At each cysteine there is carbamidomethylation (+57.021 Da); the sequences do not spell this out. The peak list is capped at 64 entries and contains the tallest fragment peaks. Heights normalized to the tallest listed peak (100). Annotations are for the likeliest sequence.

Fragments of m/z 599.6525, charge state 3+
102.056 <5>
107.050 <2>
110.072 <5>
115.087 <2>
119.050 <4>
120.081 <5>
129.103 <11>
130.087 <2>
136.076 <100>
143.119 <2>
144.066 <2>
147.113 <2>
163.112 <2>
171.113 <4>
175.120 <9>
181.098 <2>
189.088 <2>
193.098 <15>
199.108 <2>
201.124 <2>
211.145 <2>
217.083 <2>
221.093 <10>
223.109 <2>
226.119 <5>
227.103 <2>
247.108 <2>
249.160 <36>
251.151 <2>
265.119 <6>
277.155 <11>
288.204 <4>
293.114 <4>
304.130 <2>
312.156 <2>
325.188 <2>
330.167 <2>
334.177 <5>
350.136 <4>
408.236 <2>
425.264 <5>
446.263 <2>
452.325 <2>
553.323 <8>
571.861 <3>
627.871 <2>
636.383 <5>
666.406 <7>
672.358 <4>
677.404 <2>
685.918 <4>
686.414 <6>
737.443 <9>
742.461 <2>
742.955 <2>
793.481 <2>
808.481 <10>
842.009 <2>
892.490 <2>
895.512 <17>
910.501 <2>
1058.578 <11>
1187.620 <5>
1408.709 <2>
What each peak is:
  102.056 E immonium
  110.072 H immonium
  136.076 Y immonium
  143.119 LG-CO internal
  171.113 LG internal
  175.120 y1
  193.098 GY-CO internal
  221.093 GY internal
  249.160 a2
  251.151 HL internal
  265.119 YE-CO internal
  277.155 b2
  288.204 y2
  293.114 YE internal
  334.177 YLG internal
  350.136 GYE internal
  408.236 y3-NH3
  425.264 y3
  553.323 y4
  666.406 y5
  737.443 y6
  808.481 y7
  895.512 y8
  1058.578 y9
  1187.620 y10
Possible peptides:
* LYLGYEYSAAIQHLR (confidence 99%)
Modifications: none | Precursor mass error: +5.5 ppm | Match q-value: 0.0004 | From protein: Transferrin (TF, F6PKE1) | Precursor neutral mass: 1795.936 Da

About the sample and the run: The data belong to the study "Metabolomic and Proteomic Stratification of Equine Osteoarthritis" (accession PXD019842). Organism(s): Equus caballus. Sample conditions: material: synovial fluid; extract: native (no depletion). The protease used was trypsin. The mass spectrometer used for acquisition was Q Exactive.